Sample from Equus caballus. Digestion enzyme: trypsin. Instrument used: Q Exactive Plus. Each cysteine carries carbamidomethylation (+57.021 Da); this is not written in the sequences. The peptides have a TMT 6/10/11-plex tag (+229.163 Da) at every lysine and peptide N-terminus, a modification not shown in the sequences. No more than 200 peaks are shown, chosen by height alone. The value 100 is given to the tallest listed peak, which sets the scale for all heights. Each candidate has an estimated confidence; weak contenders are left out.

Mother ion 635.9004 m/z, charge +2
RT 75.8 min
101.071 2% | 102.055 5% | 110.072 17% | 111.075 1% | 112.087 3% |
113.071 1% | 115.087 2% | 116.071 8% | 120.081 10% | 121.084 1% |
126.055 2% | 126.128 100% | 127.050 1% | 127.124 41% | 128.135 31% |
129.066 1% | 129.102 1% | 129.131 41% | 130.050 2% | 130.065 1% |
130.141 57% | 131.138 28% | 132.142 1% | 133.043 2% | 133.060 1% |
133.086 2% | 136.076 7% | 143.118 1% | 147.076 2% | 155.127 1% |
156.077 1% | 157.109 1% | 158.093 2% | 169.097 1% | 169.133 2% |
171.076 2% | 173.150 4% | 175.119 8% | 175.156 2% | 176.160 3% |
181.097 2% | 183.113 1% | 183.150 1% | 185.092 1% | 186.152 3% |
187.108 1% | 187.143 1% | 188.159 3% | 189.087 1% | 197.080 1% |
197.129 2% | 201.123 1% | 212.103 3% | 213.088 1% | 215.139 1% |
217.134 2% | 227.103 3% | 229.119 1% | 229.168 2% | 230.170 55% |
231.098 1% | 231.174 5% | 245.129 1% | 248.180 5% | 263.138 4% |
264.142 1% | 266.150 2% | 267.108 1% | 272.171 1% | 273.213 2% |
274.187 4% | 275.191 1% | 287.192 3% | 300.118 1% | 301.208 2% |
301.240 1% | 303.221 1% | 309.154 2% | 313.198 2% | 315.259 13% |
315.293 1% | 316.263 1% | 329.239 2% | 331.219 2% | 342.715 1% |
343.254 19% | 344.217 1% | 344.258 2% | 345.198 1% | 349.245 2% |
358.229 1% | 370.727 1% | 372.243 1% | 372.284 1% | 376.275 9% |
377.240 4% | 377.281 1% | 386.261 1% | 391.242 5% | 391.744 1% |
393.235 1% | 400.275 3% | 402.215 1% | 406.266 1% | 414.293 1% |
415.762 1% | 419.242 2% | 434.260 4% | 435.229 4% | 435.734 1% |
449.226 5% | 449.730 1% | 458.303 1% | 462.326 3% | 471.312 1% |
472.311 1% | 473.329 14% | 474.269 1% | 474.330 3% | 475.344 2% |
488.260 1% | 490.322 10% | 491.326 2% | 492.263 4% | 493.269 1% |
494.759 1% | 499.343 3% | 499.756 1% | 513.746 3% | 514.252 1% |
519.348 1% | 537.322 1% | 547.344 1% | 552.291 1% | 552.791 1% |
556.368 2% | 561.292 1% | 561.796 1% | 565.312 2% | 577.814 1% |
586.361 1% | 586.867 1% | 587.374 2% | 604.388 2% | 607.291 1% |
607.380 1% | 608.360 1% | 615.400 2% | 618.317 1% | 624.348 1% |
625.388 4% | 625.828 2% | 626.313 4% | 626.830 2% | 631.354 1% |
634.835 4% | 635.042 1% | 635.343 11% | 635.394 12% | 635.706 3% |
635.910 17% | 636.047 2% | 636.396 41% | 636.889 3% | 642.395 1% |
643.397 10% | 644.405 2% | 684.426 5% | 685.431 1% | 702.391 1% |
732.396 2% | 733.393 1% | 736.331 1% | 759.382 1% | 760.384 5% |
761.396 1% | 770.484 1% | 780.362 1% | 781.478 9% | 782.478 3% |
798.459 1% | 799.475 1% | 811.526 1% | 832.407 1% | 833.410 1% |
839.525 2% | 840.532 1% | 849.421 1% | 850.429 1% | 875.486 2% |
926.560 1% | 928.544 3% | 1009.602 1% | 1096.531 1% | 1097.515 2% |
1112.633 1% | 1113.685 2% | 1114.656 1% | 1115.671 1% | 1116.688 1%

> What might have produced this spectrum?
IFPPNPK, probability 0.95

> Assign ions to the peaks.
120.081 F immonium | 121.084 F immonium isotope | 126.128 reporter | 127.124 reporter | 128.135 reporter | 129.131 reporter | 130.141 reporter | 131.138 reporter | 132.142 reporter isotope | 230.170 whole tag | 231.174 whole tag isotope | 309.154 int PPN | 315.259 a1 | 316.263 a1 isotope | 342.715 y4^2 | 343.254 b1 | 344.258 b1 isotope | 376.275 y1 | 377.281 y1 isotope | 391.242 y5^2 | 391.744 y5^2 isotope | 462.326 a2 | 473.329 y2 | 474.330 y2 isotope | 490.322 b2 | 491.326 b2 isotope | 587.374 b3 | 684.426 b4 | 685.431 b4 isotope | 781.478 y5 | 782.478 y5 isotope | 928.544 y6

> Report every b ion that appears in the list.
b1, b2, b3 and b4.

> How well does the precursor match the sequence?
The m/z should be 635.8998 in theory, so the error is +0.9 ppm.

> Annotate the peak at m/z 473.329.
Peak at m/z 473.329, assigned y2: the last 2 residues (PK), charge 1+.